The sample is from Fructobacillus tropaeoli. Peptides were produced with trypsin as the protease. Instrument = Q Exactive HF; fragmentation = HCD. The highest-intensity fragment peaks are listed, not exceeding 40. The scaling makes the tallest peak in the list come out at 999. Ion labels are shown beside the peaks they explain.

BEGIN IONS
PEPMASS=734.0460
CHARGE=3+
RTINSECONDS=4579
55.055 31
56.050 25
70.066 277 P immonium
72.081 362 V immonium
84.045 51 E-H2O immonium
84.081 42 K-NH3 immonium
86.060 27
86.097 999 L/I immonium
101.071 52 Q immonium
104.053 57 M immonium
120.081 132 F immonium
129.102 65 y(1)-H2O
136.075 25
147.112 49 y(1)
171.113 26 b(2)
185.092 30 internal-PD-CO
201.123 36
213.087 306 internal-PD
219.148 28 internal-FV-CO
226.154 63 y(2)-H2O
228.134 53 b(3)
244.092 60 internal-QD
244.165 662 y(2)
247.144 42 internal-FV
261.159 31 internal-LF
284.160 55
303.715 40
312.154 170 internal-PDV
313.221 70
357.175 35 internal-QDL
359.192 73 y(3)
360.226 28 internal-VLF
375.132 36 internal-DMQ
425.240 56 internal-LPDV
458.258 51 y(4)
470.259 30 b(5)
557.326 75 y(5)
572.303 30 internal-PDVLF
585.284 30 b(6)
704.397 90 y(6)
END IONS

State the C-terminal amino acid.
Lysine, i.e. K.

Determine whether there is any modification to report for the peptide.
No modification to report.

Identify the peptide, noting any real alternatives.
* LGGIEDMQDLPDVLFVVDPK (0.99)

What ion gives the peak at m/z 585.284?
The ion at m/z 585.284 is b(6), corresponding to the first 6 residues (LGGIED), charge 1+.

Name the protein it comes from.
Small ribosomal subunit protein uS2 (rpsB, A0A3F3H1K1), residues 148 to 167.

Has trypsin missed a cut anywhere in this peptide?
Zero.